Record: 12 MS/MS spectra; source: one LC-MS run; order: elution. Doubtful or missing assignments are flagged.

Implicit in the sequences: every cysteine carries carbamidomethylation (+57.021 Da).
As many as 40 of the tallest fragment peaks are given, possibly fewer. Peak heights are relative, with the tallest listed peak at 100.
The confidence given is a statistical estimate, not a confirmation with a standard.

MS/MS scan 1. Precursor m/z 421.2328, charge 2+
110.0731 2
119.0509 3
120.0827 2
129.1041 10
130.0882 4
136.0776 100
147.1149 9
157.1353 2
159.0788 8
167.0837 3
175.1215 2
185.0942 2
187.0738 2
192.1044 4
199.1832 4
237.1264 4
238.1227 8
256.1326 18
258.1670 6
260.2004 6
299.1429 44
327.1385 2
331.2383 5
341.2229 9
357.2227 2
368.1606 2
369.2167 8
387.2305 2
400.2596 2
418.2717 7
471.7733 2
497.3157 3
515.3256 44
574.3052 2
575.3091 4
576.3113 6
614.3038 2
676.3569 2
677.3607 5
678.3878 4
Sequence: YYPSALK (prob. 99%)
Annotation: 136.0776 = imm Y, 515.3256 = y5+, 299.1429 = a2+, 256.1326 = PSA internal, 129.1041 = y1-H2O+, 147.1149 = y1+, 159.0788 = SA internal, 369.2167 = PSAL internal, 238.1227 = PSA-H2O internal, 418.2717 = y4+, 258.1670 = y5++, 260.2004 = y2+, 331.2383 = y3+, 130.0882 = y1-NH3+, 678.3878 = y6+, 497.3157 = y5-H2O+, 167.0837 = PS-H2O internal, 185.0942 = PS internal, 327.1385 = b2+, 400.2596 = y4-H2O+

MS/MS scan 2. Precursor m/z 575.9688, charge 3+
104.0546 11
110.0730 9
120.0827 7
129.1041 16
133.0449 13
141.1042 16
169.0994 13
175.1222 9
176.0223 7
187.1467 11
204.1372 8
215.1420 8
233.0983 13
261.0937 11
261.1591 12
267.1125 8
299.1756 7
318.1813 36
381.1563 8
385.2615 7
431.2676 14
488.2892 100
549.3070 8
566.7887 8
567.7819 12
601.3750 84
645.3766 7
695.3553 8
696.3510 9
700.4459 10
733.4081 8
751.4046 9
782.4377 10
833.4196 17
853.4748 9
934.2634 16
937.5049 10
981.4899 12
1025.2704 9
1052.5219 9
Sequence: MEATDKISVTTTTATR (prob. 90%)
Annotation: 233.0983 = a2+, 261.0937 = b2+, 104.0546 = imm M, 937.5049 = y9+, 751.4046 = y7+, 175.1222 = y1+, 549.3070 = y5+, 733.4081 = y14++

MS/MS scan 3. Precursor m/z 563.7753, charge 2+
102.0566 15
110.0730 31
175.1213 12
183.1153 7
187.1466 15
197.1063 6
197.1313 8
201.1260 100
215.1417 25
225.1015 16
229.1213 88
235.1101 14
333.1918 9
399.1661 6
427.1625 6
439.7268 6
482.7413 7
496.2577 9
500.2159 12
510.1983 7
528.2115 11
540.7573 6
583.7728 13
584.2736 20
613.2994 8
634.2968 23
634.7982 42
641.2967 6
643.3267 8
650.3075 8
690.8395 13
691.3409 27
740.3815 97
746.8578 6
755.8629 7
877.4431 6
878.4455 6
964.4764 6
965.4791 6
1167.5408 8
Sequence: DFTISETDAK (prob. 60%); another sequence or form (prob. 40%)
Annotation: 201.1260 = y2-NH3+, 235.1101 = a2+, 650.3075 = y6+

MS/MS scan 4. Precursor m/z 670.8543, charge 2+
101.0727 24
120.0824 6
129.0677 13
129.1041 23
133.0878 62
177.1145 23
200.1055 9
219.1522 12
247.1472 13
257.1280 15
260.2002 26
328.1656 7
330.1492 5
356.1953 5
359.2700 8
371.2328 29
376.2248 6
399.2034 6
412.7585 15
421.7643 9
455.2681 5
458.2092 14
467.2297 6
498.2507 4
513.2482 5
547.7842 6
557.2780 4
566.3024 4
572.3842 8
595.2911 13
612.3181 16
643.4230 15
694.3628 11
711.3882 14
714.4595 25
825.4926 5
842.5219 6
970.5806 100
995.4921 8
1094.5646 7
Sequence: FVVFEDEKTAR (prob. 60%); another sequence or form (prob. 40%)
Annotation: 247.1472 = b2+, 219.1522 = a2+, 995.4921 = y8+, 1094.5646 = y9+, 547.7842 = y9++, 120.0824 = imm F, 498.2507 = y8++

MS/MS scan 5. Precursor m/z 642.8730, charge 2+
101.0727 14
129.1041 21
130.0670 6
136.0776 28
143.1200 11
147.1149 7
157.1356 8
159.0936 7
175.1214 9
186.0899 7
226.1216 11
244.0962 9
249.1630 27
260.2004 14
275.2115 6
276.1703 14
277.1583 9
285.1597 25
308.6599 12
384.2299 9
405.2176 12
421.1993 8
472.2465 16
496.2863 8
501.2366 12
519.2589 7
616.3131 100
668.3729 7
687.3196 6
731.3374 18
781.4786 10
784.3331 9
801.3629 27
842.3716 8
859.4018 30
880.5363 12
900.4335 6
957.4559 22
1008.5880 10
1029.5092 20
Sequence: YLQVLTYEKK (prob. 99%)
Annotation: 136.0776 = imm Y, 249.1630 = a2+, 129.1041 = y1-H2O+, 101.0727 = imm Q, 405.2176 = b3+, 1008.5880 = y8+, 277.1583 = b2+, 496.2863 = y8-NH3++, 668.3729 = y5+, 147.1149 = y1+, 275.2115 = y2+
Probable co-eluting peptide: KADADWNVGIQDPNETR [z=3] - 175.1214 = y1+, 276.1703 = y2+, 501.2366 = b5+, 519.2589 = y4+, 616.3131 = y5+, 687.3196 = b6+, 731.3374 = y6+, 801.3629 = b7+, 859.4018 = y7+, 900.4335 = b8+, 957.4559 = b9+, 1029.5092 = y9+

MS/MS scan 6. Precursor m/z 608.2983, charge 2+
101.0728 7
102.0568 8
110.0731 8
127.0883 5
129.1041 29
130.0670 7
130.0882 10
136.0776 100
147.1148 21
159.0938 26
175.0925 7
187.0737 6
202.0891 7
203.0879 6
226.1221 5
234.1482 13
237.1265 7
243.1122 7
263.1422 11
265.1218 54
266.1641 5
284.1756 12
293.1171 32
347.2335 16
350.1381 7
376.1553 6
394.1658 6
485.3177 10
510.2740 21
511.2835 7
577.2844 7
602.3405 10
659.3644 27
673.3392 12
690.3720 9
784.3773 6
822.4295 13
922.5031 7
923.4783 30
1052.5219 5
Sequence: YETYGPNLMK (prob. 99%)
Annotation: 136.0776 = imm Y, 265.1218 = a2+, 293.1171 = b2+, 923.4783 = y8+, 129.1041 = y1-H2O+, 659.3644 = y6+, 147.1148 = y1+, 822.4295 = y7+, 602.3405 = y5+, 130.0882 = y1-NH3+, 102.0568 = imm E, 394.1658 = b3+, 376.1553 = b3-H2O+, 1052.5219 = y9+

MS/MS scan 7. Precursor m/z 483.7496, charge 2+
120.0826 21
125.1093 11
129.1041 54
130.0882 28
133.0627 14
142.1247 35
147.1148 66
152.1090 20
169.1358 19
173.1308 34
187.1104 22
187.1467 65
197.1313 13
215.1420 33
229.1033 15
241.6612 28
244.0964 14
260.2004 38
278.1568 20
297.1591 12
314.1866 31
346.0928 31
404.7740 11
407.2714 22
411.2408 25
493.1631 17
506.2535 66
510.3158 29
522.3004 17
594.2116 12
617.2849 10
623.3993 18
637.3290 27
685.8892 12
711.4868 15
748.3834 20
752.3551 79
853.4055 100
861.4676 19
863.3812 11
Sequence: LTDDDFLK (prob. 98%)
Annotation: 853.4055 = y7+, 752.3551 = y6+, 147.1148 = y1+, 187.1467 = a2+, 129.1041 = y1-H2O+, 260.2004 = y2+, 215.1420 = b2+, 346.0928 = DDD internal, 130.0882 = y1-NH3+, 637.3290 = y5+, 407.2714 = y3+, 120.0826 = imm F, 522.3004 = y4+, 493.1631 = DDDF internal, 197.1313 = b2-H2O+

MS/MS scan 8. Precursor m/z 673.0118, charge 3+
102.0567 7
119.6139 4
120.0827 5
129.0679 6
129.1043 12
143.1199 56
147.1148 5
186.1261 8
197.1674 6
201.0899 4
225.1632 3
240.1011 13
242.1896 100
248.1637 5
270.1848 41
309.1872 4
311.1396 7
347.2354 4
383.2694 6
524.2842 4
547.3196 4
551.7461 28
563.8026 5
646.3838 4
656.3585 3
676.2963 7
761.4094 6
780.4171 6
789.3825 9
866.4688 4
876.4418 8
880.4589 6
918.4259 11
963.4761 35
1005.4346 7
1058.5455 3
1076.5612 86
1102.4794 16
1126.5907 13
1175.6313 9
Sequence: EQAETFGKPYGATIFETK (prob. 90%)
Annotation: 240.1011 = b2-H2O+, 1126.5907 = y10+, 129.1043 = y1-H2O+, 311.1396 = b3-H2O+, 102.0567 = a1+, 880.4589 = y16++, 780.4171 = y14++, 120.0827 = imm F, 147.1148 = y1+, 248.1637 = y2+, 563.8026 = y10++, 866.4688 = y8+, 656.3585 = y12++

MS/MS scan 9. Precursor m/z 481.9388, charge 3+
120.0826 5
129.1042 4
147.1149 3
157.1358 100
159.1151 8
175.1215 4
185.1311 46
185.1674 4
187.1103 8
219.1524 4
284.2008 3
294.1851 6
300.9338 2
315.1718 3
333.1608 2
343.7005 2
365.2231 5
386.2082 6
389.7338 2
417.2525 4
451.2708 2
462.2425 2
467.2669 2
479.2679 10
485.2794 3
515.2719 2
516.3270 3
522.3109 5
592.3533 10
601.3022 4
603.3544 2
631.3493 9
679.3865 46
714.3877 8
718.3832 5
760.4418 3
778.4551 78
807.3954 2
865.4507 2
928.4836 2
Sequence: SVREELVDVIER (prob. 90%)
Annotation: 631.3493 = y5+, 159.1151 = a2+, 187.1103 = b2+, 714.3877 = b6+, 601.3022 = b5+, 417.2525 = y3+, 175.1215 = y1+, 928.4836 = b8+
Probable co-eluting peptide: AIVSINAFK [z=2] - 147.1149 = y1+, 185.1311 = b2+, 284.2008 = b3+, 294.1851 = y2+, 365.2231 = y3+, 479.2679 = y4+, 592.3533 = y5+, 679.3865 = y6+, 778.4551 = y7+

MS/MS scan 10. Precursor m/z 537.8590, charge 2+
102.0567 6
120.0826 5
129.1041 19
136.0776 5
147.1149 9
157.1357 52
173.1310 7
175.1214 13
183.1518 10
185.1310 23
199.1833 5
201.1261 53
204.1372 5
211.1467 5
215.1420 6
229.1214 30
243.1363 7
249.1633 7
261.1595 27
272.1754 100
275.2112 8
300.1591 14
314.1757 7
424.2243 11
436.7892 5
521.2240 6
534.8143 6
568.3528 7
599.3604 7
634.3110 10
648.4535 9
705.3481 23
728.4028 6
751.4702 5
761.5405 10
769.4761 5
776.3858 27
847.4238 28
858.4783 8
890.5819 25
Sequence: AIELFLIKK (prob. 99%)
Annotation: 157.1357 = a2+, 890.5819 = y7+, 185.1310 = b2+, 129.1041 = y1-H2O+, 761.5405 = y6+, 147.1149 = y1+, 648.4535 = y5+, 275.2112 = y2+, 314.1757 = b3+, 102.0567 = imm E, 120.0826 = imm F, 436.7892 = y7-H2O++

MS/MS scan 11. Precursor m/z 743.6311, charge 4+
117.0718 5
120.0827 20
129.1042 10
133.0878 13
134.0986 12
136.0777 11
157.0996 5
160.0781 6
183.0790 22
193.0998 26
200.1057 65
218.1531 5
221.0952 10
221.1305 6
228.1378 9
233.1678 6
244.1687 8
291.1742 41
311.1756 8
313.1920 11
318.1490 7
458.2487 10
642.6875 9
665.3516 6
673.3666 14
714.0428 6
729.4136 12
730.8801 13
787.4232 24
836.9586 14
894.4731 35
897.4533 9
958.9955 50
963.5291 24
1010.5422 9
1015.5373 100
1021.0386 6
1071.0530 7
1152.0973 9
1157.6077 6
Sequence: GYSTFLDFDPEELPEKDLLEFNKPK (prob. 90%)
Annotation: 193.0998 = a2+, 963.5291 = y16++, 120.0827 = imm F, 729.4136 = y12++, 136.0777 = imm Y, 221.0952 = b2+, 129.1042 = y1-H2O+, 642.6875 = y16+++, 1152.0973 = y19++, 244.1687 = y2+, 1021.0386 = y17++

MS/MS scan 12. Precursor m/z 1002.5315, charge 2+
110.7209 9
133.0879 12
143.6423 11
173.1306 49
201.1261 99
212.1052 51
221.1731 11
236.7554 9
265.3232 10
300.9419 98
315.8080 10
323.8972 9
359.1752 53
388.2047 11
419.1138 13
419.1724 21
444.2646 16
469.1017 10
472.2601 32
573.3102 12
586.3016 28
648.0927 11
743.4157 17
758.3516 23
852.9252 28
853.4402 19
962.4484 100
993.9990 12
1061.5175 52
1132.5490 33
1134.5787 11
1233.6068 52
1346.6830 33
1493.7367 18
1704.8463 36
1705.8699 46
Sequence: TVVPNFLTAVGFGDFYTR (prob. 99%)
Annotation: 962.4484 = y8+, 201.1261 = b2+, 359.1752 = PNF internal, 1061.5175 = y9+, 1233.6068 = y11+, 212.1052 = PN internal, 173.1306 = a2+, 1704.8463 = y15+, 1132.5490 = y10+, 1346.6830 = y12+, 472.2601 = PNFL internal, 852.9252 = y15++, 586.3016 = y4+, 758.3516 = y6+, 1493.7367 = y13+, 993.9990 = parent-NH3++, 573.3102 = PNFLT internal

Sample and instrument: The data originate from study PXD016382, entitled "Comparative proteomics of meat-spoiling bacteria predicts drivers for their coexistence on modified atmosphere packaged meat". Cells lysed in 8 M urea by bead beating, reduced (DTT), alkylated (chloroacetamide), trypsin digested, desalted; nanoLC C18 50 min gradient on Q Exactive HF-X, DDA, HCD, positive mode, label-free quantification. Recorded for this sample: material: bacterial cells; medium: meat simulation medium; time: exponential growth phase. Protease: trypsin. The instrument was Q Exactive HF-X, and the fragmentation method was HCD.